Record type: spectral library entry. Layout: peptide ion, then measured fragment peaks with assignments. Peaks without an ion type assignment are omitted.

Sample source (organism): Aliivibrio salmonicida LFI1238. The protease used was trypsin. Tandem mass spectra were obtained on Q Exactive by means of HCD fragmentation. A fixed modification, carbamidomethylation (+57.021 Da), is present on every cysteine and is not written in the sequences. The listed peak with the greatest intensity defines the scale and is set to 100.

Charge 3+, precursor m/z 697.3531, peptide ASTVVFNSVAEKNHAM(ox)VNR
159.076	11	b2+
175.119	15	y1+
242.113	100	b3-H2O+
258.145	4	SVA internal
260.124	17	b3+
270.145	15	STV-H2O internal
282.181	6	TVV-H2O internal
288.155	4	STV internal
289.162	10	y2+
300.192	4	TVV internal
301.150	4	NSV internal
331.140	11	FNS-H2O internal
331.198	12	a4+
341.182	58	b4-H2O+
349.150	10	FNS internal
359.193	17	b4+
372.186	4	y6++
388.230	6	y3+
440.250	6	b5-H2O+
448.221	4	VFNS internal
471.268	16	y4-CH4SO+
535.267	5	y4+
542.305	14	y5-CH4SO+
561.295	5	y10-CH4SO++
593.295	11	y10++
593.797	12	y10++ isotope
606.302	10	y5+
610.829	4	y11-CH4SO++
611.333	6	y11-CH4SO++ isotope
642.829	12	y11++
654.347	16	y12-CH4SO++
677.834	4	y12-NH3++
679.363	10	y6-CH4SO+
686.344	17	y12++
734.859	4	y13-NH3++
735.359	5	y13-NH3++ isotope
743.363	43	y6+
784.900	46	y14-CH4SO++
793.403	19	y7-CH4SO+
808.391	4	y14-NH3++
816.898	67	y14++
834.435	39	y15-CH4SO++
857.404	17	y7+
866.433	30	y15++
866.934	38	y15++ isotope
883.969	6	y16-CH4SO++
884.471	10	y16-CH4SO++ isotope
915.967	15	y16++
921.503	14	y8-CH4SO+
1050.544	15	y9-CH4SO+
1114.537	5	y9+
1121.579	21	y10-CH4SO+
1185.581	25	y10+
Est. probability: 99%

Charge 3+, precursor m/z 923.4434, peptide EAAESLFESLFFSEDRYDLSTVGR
199.071	13	ES-H2O internal
201.087	57	b2+
201.123	10	SL internal
215.114	4	y2-NH3+
217.082	5	ES internal
232.140	5	y2+
233.165	5	LF-CO internal
249.124	4	FE-CO internal
254.113	19	b3-H2O+
261.160	4	LF internal
270.109	20	AES-H2O internal
272.124	18	b3+
277.118	7	FE internal
288.119	17	AES internal
330.182	4	SLF-H2O internal
346.140	4	FES-H2O internal
348.191	4	SLF internal
364.149	5	FES internal
383.156	14	b4-H2O+
401.166	5	b4+
470.188	15	b5-H2O+
519.289	6	y5+
533.786	22	y9++
573.286	4	a6+
583.272	5	b6-H2O+
591.299	10	y10++
601.284	4	b6+
632.373	46	y6+
699.336	10	y12++
747.400	4	y7+
772.869	14	y13++
846.405	21	y14++
902.946	13	y15++
910.464	7	y8+
937.461	3	y16-H2O++
946.464	47	y16++
1001.978	8	y17-H2O++
1002.481	12	y17-NH3++
1010.985	47	y17++
1049.540	4	y9-NH3+
1075.511	7	y18-H2O++
1084.519	100	y18++
1141.061	33	y19++
1175.564	6	y20-H2O++
1184.577	51	y20++
1240.094	6	y21-H2O++
1249.099	16	y21++
1284.617	15	y22++
1380.643	6	y12-NH3+
1527.708	6	y13-NH3+
Est. probability: 99%

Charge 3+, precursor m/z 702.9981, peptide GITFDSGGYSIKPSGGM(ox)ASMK
147.113	31	y1+
171.113	71	b2+
254.149	39	b3-H2O+
272.160	36	b3+
278.153	15	y2+
317.108	11	DSGG internal
364.149	20	TFD internal
365.145	14	SGGY internal
365.185	16	y3+
436.221	9	y4+
441.196	9	y9++
505.244	11	y10++
516.244	8	b5-H2O+
633.301	8	y7-CH4SO+
720.334	8	y8-CH4SO+
743.854	16	y15++
755.369	23	y16-CH4SO++
784.333	7	y8+
787.369	37	y16++
812.884	35	y17-CH4SO++
817.385	79	y9-CH4SO+
844.882	57	y17++
863.374	7	y9-H2O+
881.384	100	y9+
886.417	23	y18-CH4SO++
918.417	28	y18++
936.942	23	y19-CH4SO++
945.478	34	y10-CH4SO+
968.942	24	y19++
1009.477	26	y10+
1145.597	13	y12-CH4SO+
1209.603	11	y12+
Est. probability: 99%

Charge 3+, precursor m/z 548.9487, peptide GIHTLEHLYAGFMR
120.081	24	imm. F
129.066	3	AG internal
136.076	31	imm. Y
143.118	38	a2+
158.092	6	y1-NH3+
171.113	5	b2+
175.119	28	y1+
187.144	12	TL-CO internal
197.128	3	TL-H2O internal
207.113	5	YA-CO internal
215.139	7	TL internal
221.103	5	HT-H2O internal
223.155	6	IH-CO internal
235.107	3	YA internal
239.114	15	HT internal
249.098	5	EH-H2O internal
249.159	11	LY-CO internal
251.150	11	IH internal
267.109	8	EH internal
276.134	5	AGF internal
277.154	3	LY internal
289.133	10	y2-NH3+
290.161	28	b3-H2O+
292.129	3	YAG internal
306.159	3	y2+
308.172	15	b3+
334.188	3	IHT-H2O internal
352.198	7	IHT internal
362.182	3	LEH-H2O internal
380.193	7	LEH internal
385.700	7	b7-H2O++
391.209	3	b4-H2O+
394.706	31	b7++
409.219	6	b4+
451.247	6	b8++
481.241	18	HTLE internal
492.247	6	y12+++
493.223	3	y4-NH3+
497.749	9	y8++
504.292	5	b5-H2O+
510.249	28	y4+
522.304	5	b5+
564.258	3	y5-NH3+
581.286	64	y5+
633.334	8	b6-H2O+
651.346	14	b6+
669.336	8	y11++
727.322	3	y6-NH3+
728.859	5	y12-H2O++
737.867	5	y12++
744.349	100	y6+
760.409	7	a7+
770.393	4	b7-H2O+
788.404	12	b7+
857.433	32	y7+
994.491	10	y8+
1123.535	6	y9+
1236.622	4	y10+
Est. probability: 99%